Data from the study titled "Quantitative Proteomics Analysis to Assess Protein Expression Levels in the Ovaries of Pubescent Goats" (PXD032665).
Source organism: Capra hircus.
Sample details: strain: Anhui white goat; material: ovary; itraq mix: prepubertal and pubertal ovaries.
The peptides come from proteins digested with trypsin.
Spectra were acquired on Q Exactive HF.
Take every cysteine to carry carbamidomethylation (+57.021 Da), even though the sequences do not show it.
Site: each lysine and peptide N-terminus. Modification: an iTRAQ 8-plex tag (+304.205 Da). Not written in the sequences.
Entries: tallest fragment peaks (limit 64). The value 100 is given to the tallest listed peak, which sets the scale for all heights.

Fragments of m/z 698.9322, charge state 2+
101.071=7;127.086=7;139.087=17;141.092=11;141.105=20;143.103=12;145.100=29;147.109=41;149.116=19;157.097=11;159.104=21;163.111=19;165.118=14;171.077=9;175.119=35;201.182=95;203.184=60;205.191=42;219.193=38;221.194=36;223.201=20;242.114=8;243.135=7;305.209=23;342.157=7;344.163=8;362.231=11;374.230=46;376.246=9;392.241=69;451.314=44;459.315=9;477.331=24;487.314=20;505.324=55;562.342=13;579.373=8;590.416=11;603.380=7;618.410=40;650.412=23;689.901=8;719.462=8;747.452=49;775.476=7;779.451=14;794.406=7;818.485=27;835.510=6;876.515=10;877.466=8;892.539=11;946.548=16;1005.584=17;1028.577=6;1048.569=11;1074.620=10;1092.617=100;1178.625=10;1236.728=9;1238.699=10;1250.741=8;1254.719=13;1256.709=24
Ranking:
- SILEAQK 95%
Precursor error: -3.5 ppm | Explained intensity: 33% | Cleavages seen: 6 of 6 | Measured neutral mass: 1395.850 Da
Marked peaks: 392.241 -> b1, 505.324 -> b2, 747.452 -> b4, 451.314 -> y1, 618.410 -> b3, 818.485 -> b5, 477.331 -> a2, 650.412 -> y3, 305.209 -> whole tag, 487.314 -> b2-H2O, 946.548 -> b6, 779.451 -> y4, 562.342 -> y2-NH3, 590.416 -> a3, 892.539 -> y5, 579.373 -> y2, 101.071 -> Q immonium